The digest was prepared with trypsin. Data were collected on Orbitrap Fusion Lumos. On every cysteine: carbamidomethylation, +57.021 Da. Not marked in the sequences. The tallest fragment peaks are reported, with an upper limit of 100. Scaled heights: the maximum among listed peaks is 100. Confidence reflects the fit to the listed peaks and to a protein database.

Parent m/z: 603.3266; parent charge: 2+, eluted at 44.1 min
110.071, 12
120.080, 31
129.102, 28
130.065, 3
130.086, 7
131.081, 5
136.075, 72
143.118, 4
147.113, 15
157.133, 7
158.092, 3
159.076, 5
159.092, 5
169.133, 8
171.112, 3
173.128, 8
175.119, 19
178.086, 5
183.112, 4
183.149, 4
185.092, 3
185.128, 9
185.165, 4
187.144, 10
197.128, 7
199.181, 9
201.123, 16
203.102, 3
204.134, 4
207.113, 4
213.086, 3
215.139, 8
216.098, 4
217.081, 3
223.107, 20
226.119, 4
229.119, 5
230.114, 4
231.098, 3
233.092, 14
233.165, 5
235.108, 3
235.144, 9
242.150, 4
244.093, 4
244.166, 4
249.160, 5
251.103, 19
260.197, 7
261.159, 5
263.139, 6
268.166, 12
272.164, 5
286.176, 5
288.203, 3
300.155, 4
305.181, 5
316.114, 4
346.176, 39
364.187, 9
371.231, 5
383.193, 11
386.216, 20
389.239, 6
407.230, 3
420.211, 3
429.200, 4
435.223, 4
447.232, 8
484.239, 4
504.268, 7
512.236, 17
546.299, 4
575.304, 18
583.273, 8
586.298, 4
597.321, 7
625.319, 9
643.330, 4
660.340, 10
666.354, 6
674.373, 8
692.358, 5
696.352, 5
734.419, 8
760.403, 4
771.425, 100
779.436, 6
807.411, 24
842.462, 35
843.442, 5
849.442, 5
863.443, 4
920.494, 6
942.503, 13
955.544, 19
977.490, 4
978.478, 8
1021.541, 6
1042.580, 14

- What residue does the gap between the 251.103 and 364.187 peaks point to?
  The gap amounts to 113.084; the matching residue is leucine or isoleucine (L/I) at residue mass 113.084.

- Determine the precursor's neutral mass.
  M = (m/z − 1.00728) × 2 = 1204.639 Da.

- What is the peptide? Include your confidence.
  #1 YSLAPVADELK (very high)

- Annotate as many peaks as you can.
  {"147.113": "y1", "260.197": "y2", "389.239": "y3", "504.268": "y4", "575.304": "y5", "674.373": "y6", "771.425": "y7", "386.216": "y7(2+)", "842.462": "y8", "955.544": "y9", "1042.580": "y10", "251.103": "b2", "364.187": "b3", "435.223": "b4", "129.102": "y1-H2O", "130.086": "y1-NH3", "371.231": "y3-H2O", "233.092": "b2-H2O", "346.176": "b3-H2O", "223.107": "a2", "407.230": "a4", "143.118": "int VA-CO", "157.133": "int LA-CO", "169.133": "int PV-CO", "171.112": "int VA", "173.128": "int SL-CO", "183.112": "int SL-H2O", "185.128": "int LA", "197.128": "int PV", "201.123": "int SL", "268.166": "int APV", "316.114": "int ADE", "383.193": "int PVAD", "429.200": "int ADEL", "512.236": "int PVADE", "625.319": "int PVADEL", "136.075": "imm Y"}